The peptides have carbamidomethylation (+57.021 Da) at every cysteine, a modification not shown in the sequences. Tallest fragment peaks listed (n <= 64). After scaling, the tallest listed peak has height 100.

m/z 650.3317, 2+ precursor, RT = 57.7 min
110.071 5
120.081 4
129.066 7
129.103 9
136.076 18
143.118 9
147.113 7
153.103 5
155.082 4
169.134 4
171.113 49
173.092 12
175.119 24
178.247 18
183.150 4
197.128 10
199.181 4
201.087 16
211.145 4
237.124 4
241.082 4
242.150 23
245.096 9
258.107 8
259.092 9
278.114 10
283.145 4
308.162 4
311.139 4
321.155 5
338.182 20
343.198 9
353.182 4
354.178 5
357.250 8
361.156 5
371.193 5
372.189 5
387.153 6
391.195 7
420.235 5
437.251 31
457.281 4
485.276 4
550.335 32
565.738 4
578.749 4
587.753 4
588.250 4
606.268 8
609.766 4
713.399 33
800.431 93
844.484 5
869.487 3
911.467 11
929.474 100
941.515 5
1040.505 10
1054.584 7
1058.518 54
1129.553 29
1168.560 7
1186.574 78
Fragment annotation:
y1 +R 175.12
y2 +Y 338.18
y3 +V 437.25
y4 +I 550.34
y5 +Y 713.40
y6 +S 800.43
y7 +E 929.47
y8 +E 1058.52
y9 +A 1129.55
y10 +G 1186.57
b2 +LG 171.11
b3 +A 242.15
b4 +E 371.19
y2-NH3 321.16
y7-H2O 911.47
y8-H2O 1040.51
y10-H2O 1168.56
b2-H2O 153.10
b4-H2O 353.18
a2 143.12
a4 343.20
internal GA 129.07
internal AE-CO 173.09
internal AE 201.09
internal EE-H2O 241.08
internal GAE 258.11
internal EE 259.09
internal GAEE 387.15
imm Y 136.08
Putative peptide: LGAEESYIVYR (confidence 99%)
PTMs: none
Theoretical neutral mass: 1298.6507 Da
Mass error: -1.4 ppm
Bond coverage: 10 of 10
Order not fixed by the main ion series: none

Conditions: The sample was sourced from Moorella thermoacetica ATCC 39073. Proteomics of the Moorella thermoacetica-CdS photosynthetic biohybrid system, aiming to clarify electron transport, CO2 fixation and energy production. The sample: strain: ATCC 39073. Enzymatic digestion was performed using trypsin. The fragmentation method was HCD, and the measurements were made on Orbitrap Fusion Lumos.